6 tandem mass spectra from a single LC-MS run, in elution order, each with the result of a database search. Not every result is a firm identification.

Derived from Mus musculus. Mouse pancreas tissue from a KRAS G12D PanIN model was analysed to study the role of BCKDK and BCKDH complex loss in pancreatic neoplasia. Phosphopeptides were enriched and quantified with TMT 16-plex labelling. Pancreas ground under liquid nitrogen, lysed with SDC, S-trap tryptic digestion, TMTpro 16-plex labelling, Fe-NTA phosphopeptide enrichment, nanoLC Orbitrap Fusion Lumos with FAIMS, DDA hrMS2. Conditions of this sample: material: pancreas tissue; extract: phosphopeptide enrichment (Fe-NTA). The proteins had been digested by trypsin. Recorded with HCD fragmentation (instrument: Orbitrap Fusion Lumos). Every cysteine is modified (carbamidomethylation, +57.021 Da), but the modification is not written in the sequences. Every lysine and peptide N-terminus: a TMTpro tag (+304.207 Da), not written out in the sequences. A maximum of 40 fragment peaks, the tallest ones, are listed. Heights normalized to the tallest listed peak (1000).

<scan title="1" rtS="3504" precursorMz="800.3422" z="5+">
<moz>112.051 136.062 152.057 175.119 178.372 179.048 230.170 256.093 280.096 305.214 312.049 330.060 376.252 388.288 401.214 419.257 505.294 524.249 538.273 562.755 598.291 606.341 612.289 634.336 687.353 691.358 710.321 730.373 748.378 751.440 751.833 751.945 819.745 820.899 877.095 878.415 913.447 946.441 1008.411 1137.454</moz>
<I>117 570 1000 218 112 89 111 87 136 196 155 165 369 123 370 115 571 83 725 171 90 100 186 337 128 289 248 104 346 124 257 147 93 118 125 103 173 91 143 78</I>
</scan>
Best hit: AEEGGES[+79.9663]EGDAS[+79.9663]EKDAKEGGS[+79.9663]DGDHPER
Chance of being right: 90%
Mods: phosphorylation on S7, phosphorylation on S12 and phosphorylation on S21
Explained intensity: 50%
Protein: 17S U2 SnRNP complex component HTATSF1 (Htatsf1, Q8BGC0)
Stretches of unproven order: E6-D22, G23-D24, P26-E27
Matched peaks:
175.119 y1
305.214 cleaved tag
376.252 b1
401.214 y3
505.294 b2
538.273 y4
606.341 a3
634.336 b3
691.358 b4
710.321 y6
730.373 b5-H2O
748.378 b5
820.899 y13-H3PO4 2+
878.415 y14-H3PO4 2+
946.441 b7-H3PO4
1008.411 y10-H3PO4
1137.454 y11-H3PO4

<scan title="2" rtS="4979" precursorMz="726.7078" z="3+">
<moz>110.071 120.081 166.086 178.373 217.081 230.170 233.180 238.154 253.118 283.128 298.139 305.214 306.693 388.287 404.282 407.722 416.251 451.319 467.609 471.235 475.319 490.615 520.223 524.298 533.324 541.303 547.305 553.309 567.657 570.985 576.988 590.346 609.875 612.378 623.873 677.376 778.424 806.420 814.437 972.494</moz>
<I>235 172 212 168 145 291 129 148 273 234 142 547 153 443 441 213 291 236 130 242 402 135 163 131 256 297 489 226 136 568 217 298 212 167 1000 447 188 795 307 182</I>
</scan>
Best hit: VAHSDKPGSTS[+79.9663]AVSF
Chance of being right: 45%
Other possibilities: VAHSDKPGS[+79.9663]TSAVSF [35%]; VAHSDKPGST[+79.9663]SAVSF [15%]
Too few site-determining ions to place the modification firmly.
Protein: Vesicle-associated membrane protein-associated protein A (Vapa, Q9WV55)
Matched peaks under the best match:
110.071 imm H
120.081 imm F
166.086 y1
253.118 y2
305.214 cleaved tag
306.693 b3 2+
404.282 b1
407.722 b5 2+
475.319 b2
612.378 b3
623.873 b6 2+
814.437 b5

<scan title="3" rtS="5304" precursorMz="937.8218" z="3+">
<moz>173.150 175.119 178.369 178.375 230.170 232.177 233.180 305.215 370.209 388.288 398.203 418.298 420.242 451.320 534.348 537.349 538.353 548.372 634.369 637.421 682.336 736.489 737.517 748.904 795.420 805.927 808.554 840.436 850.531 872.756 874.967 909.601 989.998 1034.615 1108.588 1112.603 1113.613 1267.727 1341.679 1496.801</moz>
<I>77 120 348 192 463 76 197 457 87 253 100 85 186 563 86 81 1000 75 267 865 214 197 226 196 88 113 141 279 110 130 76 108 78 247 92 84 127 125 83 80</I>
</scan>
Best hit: KATWGDGGDNS[+79.9663]PSNVVSK
Chance of being right: 99%
Mods: phosphorylation on S11
Explained intensity: 61%
Protein: Synaptosomal-associated protein 23 (Snap23, O09044)
Stretches of unproven order: W4-D6, G7-D9, P12-S13
Matched peaks:
305.215 cleaved tag
398.203 int PSNV
451.320 y1
538.353 y2
634.369 b6 2+
637.421 y3
736.489 y4
737.517 b1
748.904 b9 2+
805.927 b10 2+
808.554 b2
840.436 b11-H3PO4 2+
850.531 y5
909.601 b3
1034.615 y7
1267.727 b6
1496.801 b9

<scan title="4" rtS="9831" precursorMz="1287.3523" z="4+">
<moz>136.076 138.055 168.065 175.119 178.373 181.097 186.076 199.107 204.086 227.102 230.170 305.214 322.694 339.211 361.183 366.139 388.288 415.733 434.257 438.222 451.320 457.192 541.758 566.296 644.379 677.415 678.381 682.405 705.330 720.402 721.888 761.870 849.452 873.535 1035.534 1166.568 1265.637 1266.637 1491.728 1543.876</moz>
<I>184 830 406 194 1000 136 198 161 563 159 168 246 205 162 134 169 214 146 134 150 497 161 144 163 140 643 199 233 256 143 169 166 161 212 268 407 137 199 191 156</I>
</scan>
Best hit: RNS[+79.9663]WAT[+79.9663]EPTLVLDTEAKDEPDWEDSPEVSTEELFVGER isolated at M+1
Chance of being right: 35%
Other possibilities: RNS[+79.9663]WATEPTLVLDTEAKDEPDWEDS[+79.9663]PEVSTEELFVGER isolated at M+1 [30%]; RNS[+79.9663]WATEPT[+79.9663]LVLDTEAKDEPDWEDSPEVSTEELFVGER isolated at M+1 [15%]
Too few site-determining ions to place the modification firmly.
Protein: Apolipoprotein B receptor (Apobr, Q8VBT6)
Matched peaks under the best match:
175.119 y1
181.097 y3 2+
305.214 cleaved tag
322.694 b3-H3PO4 2+
361.183 y3
415.733 b4-H3PO4 2+
541.758 b6-H3PO4 2+
644.379 b3-H3PO4
705.330 b9-H3PO4 2+
720.402 y6
761.870 b10-H3PO4 2+
849.452 y7
1166.568 y10
1265.637 y11
1266.637 y11 M+1
1491.728 y13

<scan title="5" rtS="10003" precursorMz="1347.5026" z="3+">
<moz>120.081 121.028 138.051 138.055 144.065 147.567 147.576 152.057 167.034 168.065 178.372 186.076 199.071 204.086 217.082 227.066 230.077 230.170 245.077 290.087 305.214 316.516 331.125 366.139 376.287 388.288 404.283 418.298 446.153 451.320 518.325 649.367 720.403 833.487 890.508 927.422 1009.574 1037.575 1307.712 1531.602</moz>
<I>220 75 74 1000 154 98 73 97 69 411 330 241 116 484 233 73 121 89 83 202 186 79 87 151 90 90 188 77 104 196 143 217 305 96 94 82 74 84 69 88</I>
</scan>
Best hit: VNMALGFS[+79.9663]DFDLSEGDDDDHDGDDAENDVDNS[+79.9663]E isolated at M+2
Chance of being right: 60%
Other possibilities: VNMALGFSDFDLS[+79.9663]EGDDDDHDGDDAENDVDNS[+79.9663]E isolated at M+2 [20%]; VNMALGFS[+79.9663]DFDLS[+79.9663]EGDDDDHDGDDAENDVDNSE isolated at M+2 [10%]
Too few site-determining ions to place the modification firmly.
Protein: Isoform ZAKbeta of Mitogen-activated protein kinase kinase kinase 20 (Map3k20, Q9ESL4-2)
Matched peaks under the best match:
120.081 imm F
217.082 y2-H3PO4
305.214 cleaved tag
331.125 y3-H3PO4
376.287 a1
404.283 b1
446.153 y4-H3PO4
518.325 b2
649.367 b3
720.403 b4
833.487 b5
890.508 b6
1037.575 b7

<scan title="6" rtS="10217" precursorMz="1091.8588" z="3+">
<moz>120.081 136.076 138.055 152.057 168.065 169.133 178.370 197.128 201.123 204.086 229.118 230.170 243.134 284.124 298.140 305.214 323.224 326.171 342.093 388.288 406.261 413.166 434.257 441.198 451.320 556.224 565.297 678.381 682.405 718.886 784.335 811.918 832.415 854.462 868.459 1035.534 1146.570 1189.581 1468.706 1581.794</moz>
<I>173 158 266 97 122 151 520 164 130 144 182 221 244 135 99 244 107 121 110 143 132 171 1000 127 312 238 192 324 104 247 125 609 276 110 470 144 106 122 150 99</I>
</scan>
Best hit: EPWDGKDGELPVEDDIDLS[+79.9663]DVEL
Chance of being right: 60%
Matched peaks:
243.134 y2-H2O
305.214 cleaved tag
326.171 int PVE
406.261 a1
434.257 b1
441.198 int PVED
556.224 int PVEDD
718.886 b7 2+
811.918 b9 2+
832.415 b4
868.459 b10 2+